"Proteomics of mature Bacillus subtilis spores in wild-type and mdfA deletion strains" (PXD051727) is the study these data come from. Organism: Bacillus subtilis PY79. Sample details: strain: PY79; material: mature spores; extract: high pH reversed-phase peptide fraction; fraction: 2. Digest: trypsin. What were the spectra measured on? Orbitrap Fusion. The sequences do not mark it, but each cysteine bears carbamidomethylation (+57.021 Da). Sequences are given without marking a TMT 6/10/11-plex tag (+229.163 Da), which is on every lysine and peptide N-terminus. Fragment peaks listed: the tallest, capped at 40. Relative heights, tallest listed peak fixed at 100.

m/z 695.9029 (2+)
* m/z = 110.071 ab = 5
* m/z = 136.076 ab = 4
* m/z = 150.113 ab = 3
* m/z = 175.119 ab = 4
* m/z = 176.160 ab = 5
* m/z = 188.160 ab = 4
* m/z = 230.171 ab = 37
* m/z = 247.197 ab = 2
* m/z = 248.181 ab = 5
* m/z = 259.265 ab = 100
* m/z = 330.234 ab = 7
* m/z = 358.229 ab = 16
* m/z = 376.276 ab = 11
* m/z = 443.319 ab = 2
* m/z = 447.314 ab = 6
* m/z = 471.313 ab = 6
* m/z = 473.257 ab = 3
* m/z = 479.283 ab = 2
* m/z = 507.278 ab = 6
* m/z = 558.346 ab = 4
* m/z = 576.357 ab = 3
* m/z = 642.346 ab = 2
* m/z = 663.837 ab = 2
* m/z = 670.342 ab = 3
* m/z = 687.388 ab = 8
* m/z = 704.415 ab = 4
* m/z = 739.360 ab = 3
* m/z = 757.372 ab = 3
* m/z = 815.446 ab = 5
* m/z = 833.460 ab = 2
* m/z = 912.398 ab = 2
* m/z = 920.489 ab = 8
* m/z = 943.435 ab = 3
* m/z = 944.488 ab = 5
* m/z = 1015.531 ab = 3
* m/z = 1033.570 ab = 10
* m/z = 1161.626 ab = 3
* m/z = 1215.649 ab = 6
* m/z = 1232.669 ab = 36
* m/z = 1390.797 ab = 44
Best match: QISEQEAK - 0.99
Calculated mass: 1389.7869 Da | Mass error: +3.1 ppm | Neutral mass: 1389.791 Da | Order not fixed by the main ion series: none
Fragment annotation: cleaved tag 230.17 | a1 330.23 | b1 358.23 | y1 376.28 | a2 443.32 | y2 447.31 | b2 471.31 | b3 558.35 | y3 576.36 | b4 687.39 | y4 704.42 | b5 815.45 | y5 833.46 | y6 920.49 | b6 944.49 | b7 1015.53 | y7 1033.57 | prec 1390.80